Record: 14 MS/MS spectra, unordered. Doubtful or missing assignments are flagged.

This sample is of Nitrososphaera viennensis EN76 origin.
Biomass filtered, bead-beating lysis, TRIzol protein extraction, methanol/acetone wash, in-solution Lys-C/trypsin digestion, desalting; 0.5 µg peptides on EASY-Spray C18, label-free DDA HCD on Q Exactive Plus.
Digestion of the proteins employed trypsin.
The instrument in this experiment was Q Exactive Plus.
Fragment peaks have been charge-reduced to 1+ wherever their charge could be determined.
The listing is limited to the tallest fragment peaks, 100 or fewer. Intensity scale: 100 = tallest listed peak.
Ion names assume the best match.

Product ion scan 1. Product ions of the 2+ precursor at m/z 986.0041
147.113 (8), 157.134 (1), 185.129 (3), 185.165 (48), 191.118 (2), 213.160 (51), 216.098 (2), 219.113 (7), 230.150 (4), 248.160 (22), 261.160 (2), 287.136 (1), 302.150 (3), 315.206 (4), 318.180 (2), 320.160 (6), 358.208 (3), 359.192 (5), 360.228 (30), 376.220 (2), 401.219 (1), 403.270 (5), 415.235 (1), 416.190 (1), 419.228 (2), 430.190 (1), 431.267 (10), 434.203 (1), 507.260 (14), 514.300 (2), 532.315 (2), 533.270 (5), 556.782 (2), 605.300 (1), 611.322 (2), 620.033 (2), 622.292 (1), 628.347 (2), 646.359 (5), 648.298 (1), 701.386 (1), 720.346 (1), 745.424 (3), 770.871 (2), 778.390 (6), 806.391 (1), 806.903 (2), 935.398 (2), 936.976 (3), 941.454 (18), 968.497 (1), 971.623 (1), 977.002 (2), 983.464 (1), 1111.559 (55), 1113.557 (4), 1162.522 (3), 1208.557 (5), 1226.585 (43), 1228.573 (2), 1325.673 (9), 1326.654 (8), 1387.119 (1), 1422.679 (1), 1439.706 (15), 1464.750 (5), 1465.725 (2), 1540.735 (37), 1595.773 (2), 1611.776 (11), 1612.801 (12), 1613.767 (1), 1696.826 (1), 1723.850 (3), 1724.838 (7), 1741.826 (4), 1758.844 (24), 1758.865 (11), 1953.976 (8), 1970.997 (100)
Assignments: 147.113 is y1; 185.165 is a2; 191.118 is int FA-CO; 213.160 is b2; 216.098 is int TN; 219.113 is int FA; 230.150 is y2-H2O; 248.160 is y2; 261.160 is int IF; 287.136 is int ATN; 302.150 is int FAT-H2O; 320.160 is int FAT; 358.208 is y3-H2O; 359.192 is y3-NH3; 360.228 is b3; 376.220 is y3; 403.270 is a4; 430.190 is int TNVD; 431.267 is b4; 434.203 is int FATN; 507.260 is y4; 514.300 is b5-H2O; 532.315 is b5; 622.292 is y5; 628.347 is b6-H2O; 646.359 is b6; 720.346 is y12^2; 745.424 is b7; 770.871 is y13^2; 778.390 is y6; 806.391 is y14^2; 941.454 is y7; 977.002 is parent-H2O^2; 1111.559 is y9; 1208.557 is y10-H2O; 1226.585 is y10; 1325.673 is y11; 1422.679 is y12-NH3; 1439.706 is y12; 1464.750 is b13; 1540.735 is y13; 1595.773 is b14; 1611.776 is y14; 1723.850 is b15; 1741.826 is y15-NH3; 1758.844 is y15; 1970.997 is parent
Possible sequences:
  VIFATNVDGIYRDMQTK	99%

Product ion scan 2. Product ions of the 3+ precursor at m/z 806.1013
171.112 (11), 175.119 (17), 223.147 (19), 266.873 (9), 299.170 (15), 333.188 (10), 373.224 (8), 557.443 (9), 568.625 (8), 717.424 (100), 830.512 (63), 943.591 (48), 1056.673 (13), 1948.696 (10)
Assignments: 171.112 is b2; 175.119 is y1; 299.170 is b3; 333.188 is y3; 373.224 is int PFK; 717.424 is y7; 830.512 is y8; 943.591 is y9; 1056.673 is y10
Possible sequences:
  GLQMEEQGDPFKILIGTILSAR	90%

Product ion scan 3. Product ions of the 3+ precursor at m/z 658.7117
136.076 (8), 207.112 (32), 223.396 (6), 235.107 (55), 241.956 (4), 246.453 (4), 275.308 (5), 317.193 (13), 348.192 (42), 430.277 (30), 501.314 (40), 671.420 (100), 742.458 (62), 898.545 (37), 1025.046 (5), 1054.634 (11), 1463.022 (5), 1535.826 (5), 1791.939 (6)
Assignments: 136.076 is immonium Y; 207.112 is a2; 235.107 is b2; 317.193 is y3; 348.192 is b3; 430.277 is y4; 501.314 is y5; 671.420 is y7; 742.458 is y8; 898.545 is y10; 1054.634 is y12
Possible sequences:
  AYLIGMTGIGVGVAGIAIAAR	90%

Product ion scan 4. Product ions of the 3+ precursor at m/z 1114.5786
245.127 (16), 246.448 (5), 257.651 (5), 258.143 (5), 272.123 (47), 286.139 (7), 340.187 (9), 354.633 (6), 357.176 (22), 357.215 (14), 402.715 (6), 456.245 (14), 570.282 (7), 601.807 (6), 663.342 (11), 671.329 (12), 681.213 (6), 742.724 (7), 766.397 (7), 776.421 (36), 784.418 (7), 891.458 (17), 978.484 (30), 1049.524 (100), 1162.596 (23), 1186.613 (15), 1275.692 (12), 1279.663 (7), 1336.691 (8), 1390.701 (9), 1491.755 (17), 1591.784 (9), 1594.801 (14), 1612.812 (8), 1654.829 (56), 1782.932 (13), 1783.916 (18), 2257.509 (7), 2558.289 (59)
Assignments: 245.127 is y2-NH3; 272.123 is b3; 286.139 is int GDL; 357.176 is int GDLA; 357.215 is int EVK; 456.245 is b5; 570.282 is b6; 663.342 is y6; 671.329 is b7; 766.397 is b8-H2O; 776.421 is y7; 784.418 is b8; 891.458 is y8; 978.484 is y9; 1049.524 is y10; 1162.596 is y11; 1275.692 is y12; 1279.663 is y23^2; 1390.701 is y13; 1491.755 is y14; 1612.812 is y30-H2O^2; 1654.829 is y15; 1782.932 is y16; 2558.289 is y23
Possible sequences:
  VGDLANTIFGTEIEVKYTDLIASDISTNVSR	99%

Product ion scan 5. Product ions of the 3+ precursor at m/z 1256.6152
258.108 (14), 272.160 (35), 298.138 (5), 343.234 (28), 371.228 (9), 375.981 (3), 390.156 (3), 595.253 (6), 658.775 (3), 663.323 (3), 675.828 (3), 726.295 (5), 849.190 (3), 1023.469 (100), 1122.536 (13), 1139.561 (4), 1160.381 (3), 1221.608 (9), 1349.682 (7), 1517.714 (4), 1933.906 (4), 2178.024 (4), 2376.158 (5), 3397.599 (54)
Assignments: 258.108 is int EQ; 272.160 is b3; 298.138 is y5^2; 343.234 is a4; 371.228 is b4; 595.253 is y5; 726.295 is y6; 1023.469 is y9; 1122.536 is y10; 1221.608 is y11; 1349.682 is y12; 1517.714 is y13-H2O; 3397.599 is y29
Possible sequences:
  LSAVPEAEQC(cam)GWLKDKYGLSWQVVPTVMGEMMK	90%

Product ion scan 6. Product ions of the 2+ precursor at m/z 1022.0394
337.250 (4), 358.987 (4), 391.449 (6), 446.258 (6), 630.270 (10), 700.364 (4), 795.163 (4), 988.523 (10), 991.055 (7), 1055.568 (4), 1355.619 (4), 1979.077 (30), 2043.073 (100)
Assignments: 446.258 is y4; 630.270 is b5; 988.523 is y10; 1055.568 is b9; 2043.073 is parent
Possible sequences:
  M(ox)RPNDKVVVMPSGAVGEIK	60%
  something unlisted	40%

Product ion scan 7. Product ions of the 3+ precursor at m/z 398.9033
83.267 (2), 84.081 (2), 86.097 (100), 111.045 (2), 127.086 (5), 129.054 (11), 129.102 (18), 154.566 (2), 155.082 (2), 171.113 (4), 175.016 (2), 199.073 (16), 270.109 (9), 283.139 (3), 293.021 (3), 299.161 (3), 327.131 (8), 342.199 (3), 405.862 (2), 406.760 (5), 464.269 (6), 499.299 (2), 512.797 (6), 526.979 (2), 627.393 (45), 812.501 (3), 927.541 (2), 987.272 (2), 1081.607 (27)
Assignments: 84.081 is immonium K-NH3; 86.097 is immonium L/I; 127.086 is int GP-CO; 129.102 is y1-H2O; 155.082 is int GP; 171.113 is b2; 270.109 is int GPD; 327.131 is int GPDG; 342.199 is y9^3; 406.760 is y7^2; 464.269 is y8^2; 512.797 is y9^2; 627.393 is y5; 812.501 is y7; 927.541 is y8; 1081.607 is y10
Possible sequences:
  IGPDGKPQVRK	99%

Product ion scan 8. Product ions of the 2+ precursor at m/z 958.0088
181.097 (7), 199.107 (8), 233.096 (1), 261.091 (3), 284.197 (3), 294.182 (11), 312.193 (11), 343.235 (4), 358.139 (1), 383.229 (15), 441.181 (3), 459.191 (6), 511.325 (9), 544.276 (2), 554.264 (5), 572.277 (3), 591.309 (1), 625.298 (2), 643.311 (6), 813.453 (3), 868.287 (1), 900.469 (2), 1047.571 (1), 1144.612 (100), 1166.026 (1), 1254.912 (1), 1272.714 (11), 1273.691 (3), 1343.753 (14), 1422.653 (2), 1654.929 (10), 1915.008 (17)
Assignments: 181.097 is int PT-H2O; 199.107 is int PT; 233.096 is a2; 261.091 is b2; 294.182 is int PTI-H2O; 312.193 is int PTI; 358.139 is b3; 383.229 is int PTIA; 441.181 is b4-H2O; 459.191 is b4; 511.325 is int PTIAK; 554.264 is b5-H2O; 572.277 is b5; 591.309 is b11-H2O^2; 625.298 is b6-H2O; 643.311 is b6; 813.453 is y8; 1047.571 is y10; 1144.612 is y11; 1272.714 is y12; 1343.753 is y13; 1654.929 is y16; 1915.008 is parent
Possible sequences:
  MEPTIAKPFSPGNISVAR	90%

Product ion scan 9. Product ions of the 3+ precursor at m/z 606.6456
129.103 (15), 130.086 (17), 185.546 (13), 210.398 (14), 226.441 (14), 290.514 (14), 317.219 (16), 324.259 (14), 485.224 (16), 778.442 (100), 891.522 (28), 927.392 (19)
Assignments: 129.103 is y1-H2O; 130.086 is y1-NH3; 317.219 is y3; 778.442 is y7; 891.522 is y8; 927.392 is b8
Possible sequences:
  M(ox)NATHDQLLGLYQGLK	60%
  something unlisted	40%

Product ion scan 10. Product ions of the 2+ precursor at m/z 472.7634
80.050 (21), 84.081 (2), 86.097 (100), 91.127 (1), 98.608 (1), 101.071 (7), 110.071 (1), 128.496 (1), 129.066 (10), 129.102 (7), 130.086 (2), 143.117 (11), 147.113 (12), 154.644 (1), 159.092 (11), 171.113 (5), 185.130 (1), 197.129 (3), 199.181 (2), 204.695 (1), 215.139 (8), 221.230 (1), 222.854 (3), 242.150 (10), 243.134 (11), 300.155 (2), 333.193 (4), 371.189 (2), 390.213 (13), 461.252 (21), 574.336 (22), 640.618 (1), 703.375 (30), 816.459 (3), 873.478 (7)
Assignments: 84.081 is immonium K-NH3; 86.097 is immonium L/I; 101.071 is a2; 129.066 is b2; 129.102 is y1-H2O; 130.086 is y1-NH3; 143.117 is int GL-CO; 147.113 is y1; 159.092 is immonium W; 171.113 is int GL; 185.130 is int LA; 215.139 is int LE-CO; 242.150 is b3; 243.134 is int LE; 300.155 is int GLE; 333.193 is y2; 371.189 is b4; 390.213 is y3; 461.252 is y4; 574.336 is y5; 703.375 is y6; 816.459 is y7; 873.478 is y8
Possible sequences:
  AGLELAGWK	99%

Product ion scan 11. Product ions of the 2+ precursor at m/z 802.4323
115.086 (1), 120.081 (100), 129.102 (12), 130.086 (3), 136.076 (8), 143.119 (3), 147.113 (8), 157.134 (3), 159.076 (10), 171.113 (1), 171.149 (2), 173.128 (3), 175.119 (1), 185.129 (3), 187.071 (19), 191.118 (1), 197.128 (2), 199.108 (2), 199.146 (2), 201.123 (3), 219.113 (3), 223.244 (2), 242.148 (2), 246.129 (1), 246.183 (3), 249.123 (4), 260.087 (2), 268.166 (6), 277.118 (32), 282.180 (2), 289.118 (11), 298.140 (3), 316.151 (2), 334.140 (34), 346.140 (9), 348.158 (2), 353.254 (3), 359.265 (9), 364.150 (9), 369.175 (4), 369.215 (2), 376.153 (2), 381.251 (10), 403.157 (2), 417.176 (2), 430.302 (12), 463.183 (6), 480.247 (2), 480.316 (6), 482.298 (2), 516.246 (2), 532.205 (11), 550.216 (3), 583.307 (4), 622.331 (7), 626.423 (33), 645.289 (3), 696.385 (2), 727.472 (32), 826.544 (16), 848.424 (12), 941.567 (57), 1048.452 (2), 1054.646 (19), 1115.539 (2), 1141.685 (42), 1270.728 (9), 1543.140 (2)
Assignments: 120.081 is immonium F; 129.102 is y1-H2O; 130.086 is y1-NH3; 143.119 is int VA-CO; 147.113 is y1; 157.134 is int AL-CO; 159.076 is a2; 171.113 is int VA; 173.128 is int SI-CO; 185.129 is int AL; 187.071 is b2; 191.118 is int AF-CO; 197.128 is int PV; 199.108 is int TP; 201.123 is int SI; 219.113 is int AF; 246.183 is y2; 249.123 is int FE-CO; 268.166 is int PVA; 277.118 is int FE; 298.140 is int SID-H2O; 316.151 is int SID; 334.140 is b3; 346.140 is int FES-H2O; 348.158 is int AFE; 359.265 is y3; 364.150 is int FES; 369.215 is int TPVA; 381.251 is int PVAL; 430.302 is y4; 463.183 is b4; 480.316 is int PVALV; 532.205 is b5-H2O; 550.216 is b5; 626.423 is y6; 645.289 is b6-H2O; 727.472 is y7; 826.544 is y8; 941.567 is y9; 1054.646 is y10; 1141.685 is y11; 1270.728 is y12
Possible sequences:
  DAFESIDVTPVALVK	99%

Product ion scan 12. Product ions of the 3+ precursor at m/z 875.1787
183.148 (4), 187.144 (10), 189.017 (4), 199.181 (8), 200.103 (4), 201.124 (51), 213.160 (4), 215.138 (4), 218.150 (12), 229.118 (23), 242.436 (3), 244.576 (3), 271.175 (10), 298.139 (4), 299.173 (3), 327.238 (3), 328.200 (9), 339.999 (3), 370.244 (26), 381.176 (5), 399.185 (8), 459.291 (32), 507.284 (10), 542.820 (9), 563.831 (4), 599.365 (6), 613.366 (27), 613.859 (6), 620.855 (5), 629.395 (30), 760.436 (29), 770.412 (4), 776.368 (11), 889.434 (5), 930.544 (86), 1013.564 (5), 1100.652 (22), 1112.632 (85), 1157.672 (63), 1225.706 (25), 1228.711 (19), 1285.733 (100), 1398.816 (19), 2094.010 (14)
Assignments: 187.144 is int TL-CO; 201.124 is y2-NH3; 213.160 is int LV; 215.138 is int TL; 218.150 is y2; 271.175 is b3; 299.173 is int AVQ; 370.244 is b4; 459.291 is y4; 507.284 is b10^2; 613.366 is b6; 629.395 is y6; 760.436 is y7; 930.544 is y9; 1013.564 is b10; 1100.652 is y11; 1112.632 is b11; 1157.672 is y12; 1225.706 is b12; 1228.711 is y13; 1285.733 is y14; 1398.816 is y15
Possible sequences:
  KAAVKDGETLVIIGAGGLGLMAVQIAK	99%

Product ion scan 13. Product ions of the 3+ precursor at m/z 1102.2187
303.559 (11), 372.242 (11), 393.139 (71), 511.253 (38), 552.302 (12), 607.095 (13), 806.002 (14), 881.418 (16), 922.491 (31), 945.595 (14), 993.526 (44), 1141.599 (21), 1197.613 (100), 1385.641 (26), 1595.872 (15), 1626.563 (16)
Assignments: 393.139 is b3; 511.253 is int PNIAD; 552.302 is y4; 922.491 is y8; 993.526 is y9; 1197.613 is y11; 1385.641 is b12
Possible sequences:
  YNDLPYKFEGGTPNIADVIGFAAAIDYLEK	60%
  something unlisted	40%

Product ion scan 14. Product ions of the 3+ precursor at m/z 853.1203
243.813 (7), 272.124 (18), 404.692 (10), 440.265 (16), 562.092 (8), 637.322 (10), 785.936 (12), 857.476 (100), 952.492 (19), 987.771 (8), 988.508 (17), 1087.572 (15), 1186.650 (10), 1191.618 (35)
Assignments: 857.476 is y9; 988.508 is y10; 1087.572 is y11; 1186.650 is y12
Possible sequences:
  VETGKM(ox)RPNDKVVVMPSGAVGEIK	60%
  something unlisted	40%